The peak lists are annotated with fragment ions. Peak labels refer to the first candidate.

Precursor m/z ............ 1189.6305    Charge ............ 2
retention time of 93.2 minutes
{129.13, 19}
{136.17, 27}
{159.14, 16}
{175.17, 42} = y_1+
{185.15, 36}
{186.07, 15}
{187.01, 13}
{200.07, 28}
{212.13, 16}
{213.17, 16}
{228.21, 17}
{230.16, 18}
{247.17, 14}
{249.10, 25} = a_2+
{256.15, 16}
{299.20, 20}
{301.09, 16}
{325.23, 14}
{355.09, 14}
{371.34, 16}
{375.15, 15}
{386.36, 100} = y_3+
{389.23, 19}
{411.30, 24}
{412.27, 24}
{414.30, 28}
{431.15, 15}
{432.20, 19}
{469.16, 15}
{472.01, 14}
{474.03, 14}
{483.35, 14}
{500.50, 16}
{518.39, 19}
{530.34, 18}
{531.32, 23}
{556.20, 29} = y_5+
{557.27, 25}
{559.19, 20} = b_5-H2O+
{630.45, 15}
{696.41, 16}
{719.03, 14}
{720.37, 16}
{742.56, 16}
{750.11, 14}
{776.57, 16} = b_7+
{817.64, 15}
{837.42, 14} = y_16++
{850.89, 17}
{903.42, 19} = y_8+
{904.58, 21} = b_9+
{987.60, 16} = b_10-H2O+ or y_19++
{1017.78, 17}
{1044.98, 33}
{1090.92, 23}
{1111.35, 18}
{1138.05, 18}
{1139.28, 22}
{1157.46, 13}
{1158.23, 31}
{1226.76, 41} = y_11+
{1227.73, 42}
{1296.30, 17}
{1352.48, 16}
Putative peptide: YIQTAQAAGTM[+15.9949]PILALYGIPNR
Reliability: strong, 90%
Modified residues: oxidation on M11
Molecular formula: C107H172N28O31S
Precursor mass error: +0.0 ppm
Bond coverage: 8 of 21
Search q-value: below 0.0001
Precursor neutral mass: 2377.246 Da
Order not fixed by the main ion series: Y1-Q6, A8-G9, T10-M11, P12-L14, A15-Y17, G18-I19, P20-N21

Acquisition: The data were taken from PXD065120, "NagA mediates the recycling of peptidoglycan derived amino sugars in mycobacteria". The sample under study is from Mycolicibacterium smegmatis. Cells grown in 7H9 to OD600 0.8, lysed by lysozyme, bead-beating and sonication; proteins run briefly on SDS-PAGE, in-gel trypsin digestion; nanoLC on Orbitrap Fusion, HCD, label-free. Peptides were generated by digestion with trypsin. MS instrument: Orbitrap Fusion. Fragment masses are of low resolution, good to about 0.5 m/z.